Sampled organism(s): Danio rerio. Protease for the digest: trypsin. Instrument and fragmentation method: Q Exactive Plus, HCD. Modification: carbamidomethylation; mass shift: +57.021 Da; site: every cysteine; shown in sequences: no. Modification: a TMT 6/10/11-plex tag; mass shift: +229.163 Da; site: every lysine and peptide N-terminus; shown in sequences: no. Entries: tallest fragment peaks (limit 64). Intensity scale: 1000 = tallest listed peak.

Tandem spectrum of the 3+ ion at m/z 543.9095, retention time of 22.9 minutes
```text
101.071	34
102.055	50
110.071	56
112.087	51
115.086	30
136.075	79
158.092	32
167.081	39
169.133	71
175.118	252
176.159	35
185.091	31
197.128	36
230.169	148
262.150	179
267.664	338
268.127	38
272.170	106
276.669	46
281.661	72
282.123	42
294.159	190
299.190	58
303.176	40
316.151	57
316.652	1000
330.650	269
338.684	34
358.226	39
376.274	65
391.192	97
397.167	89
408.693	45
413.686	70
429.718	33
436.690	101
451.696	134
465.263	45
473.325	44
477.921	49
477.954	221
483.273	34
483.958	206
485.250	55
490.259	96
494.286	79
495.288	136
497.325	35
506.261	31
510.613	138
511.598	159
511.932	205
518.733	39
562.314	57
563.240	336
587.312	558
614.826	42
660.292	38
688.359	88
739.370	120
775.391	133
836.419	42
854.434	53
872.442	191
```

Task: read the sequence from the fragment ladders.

With m/z 543.9095 and charge 3+, the precursor has a neutral mass of 1628.707 Da.

Series: y; read from: C-terminus; start: water plus a proton (19.018):
y1 175.118: +156.100 = R
y2 262.150: +87.032 = S
y3 391.192: +129.042 = E
y4 490.259: +99.067 = V
y5 587.312: +97.053 = P
y6 688.359: +101.047 = T
y7 775.391: +87.032 = S
y8 872.442: +97.051 = P
Whole peptide (MH+) minus the last y ion: 757.27 = an unassigned stretch

These steps get as far as [757.27 Da]PSTPVESR, leaving the gaps open.

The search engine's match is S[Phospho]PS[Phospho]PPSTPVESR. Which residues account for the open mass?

- [TMT6plex]-S[Phospho]PS[Phospho]P: calculated 757.265, observed 757.27
Total: 1628.705 Da calculated, 1628.707 Da from the precursor.

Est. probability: 0.99
Identified fragments: 587.312 [y5] | 563.240 [b3-98] | 175.118 [y1] | 872.442 [y8] | 294.159 [y5^2] | 262.150 [y2] | 230.169 [intact tag] | 775.391 [y7] | 391.192 [y3] | 490.259 [y4] | 397.167 [b1] | 688.359 [y6] | 316.151 [int(VES)] | 485.250 [y9^2] | 854.434 [y8-18] | 112.087 [immonium R-17] | 102.055 [immonium E] | 660.292 [b4-98] | 158.092 [y1-17]